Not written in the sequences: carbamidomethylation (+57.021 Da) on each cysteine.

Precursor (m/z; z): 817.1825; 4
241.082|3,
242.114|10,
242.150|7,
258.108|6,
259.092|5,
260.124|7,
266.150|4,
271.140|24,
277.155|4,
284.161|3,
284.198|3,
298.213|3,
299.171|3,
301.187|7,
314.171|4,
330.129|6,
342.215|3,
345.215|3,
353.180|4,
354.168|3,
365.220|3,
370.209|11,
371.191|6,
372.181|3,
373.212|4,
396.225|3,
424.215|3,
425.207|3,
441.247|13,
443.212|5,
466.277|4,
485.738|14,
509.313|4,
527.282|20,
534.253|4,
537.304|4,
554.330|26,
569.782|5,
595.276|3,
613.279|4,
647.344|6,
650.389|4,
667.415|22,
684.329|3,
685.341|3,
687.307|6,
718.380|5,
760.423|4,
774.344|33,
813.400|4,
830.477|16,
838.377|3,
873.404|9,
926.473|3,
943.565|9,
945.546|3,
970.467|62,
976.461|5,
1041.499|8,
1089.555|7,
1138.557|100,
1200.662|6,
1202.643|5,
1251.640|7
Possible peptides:
  AAQVALLYLQELAEELSTALPAPVSCPEGPK (high, 99%)
PTMs: only the fixed ones
Chemical formula: C146H237N35O47S
Share of listed intensity explained: 84%
From protein: General transcription factor 3C polypeptide 2 (GTF3C2, Q8WUA4)
Residues: 187-217
Organism: Homo sapiens
Fragment matches: 241.082 is int(EE-H2O), 242.114 is int(STA-H2O), 242.150 is int(LQ), 258.108 is int(QE), 259.092 is int(EE), 260.124 is int(STA), 266.150 is int(PAP), 271.140 is b3, 277.155 is int(LY), 284.161 is y3-NH3, 284.198 is int(VAL), 298.213 is int(ALL), 299.171 is int(AQV), 301.187 is y3, 314.171 is int(ELA), 330.129 is int(AEE), 342.215 is a4, 353.180 is b4-NH3, 365.220 is int(PAPV), 370.209 is b4, 371.191 is int(LQE), 424.215 is b5-NH3, 441.247 is b5, 443.212 is int(ELAE), 485.738 is y9++, 527.282 is y5, 534.253 is int(YLQE), 537.304 is b6-NH3, 554.330 is b6, 569.782 is y11++, 650.389 is b7-NH3, 667.415 is b7, 687.307 is y6, 774.344 is y7, 830.477 is b8, 943.565 is b9, 970.467 is y9, 1041.499 is y10, 1138.557 is y11, 1200.662 is b11, 1251.640 is y12

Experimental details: Sample: Homo sapiens. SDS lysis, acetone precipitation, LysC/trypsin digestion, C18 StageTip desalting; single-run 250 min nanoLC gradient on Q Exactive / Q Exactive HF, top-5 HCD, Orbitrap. Protein cleavage by trypsin. Fragmented using HCD.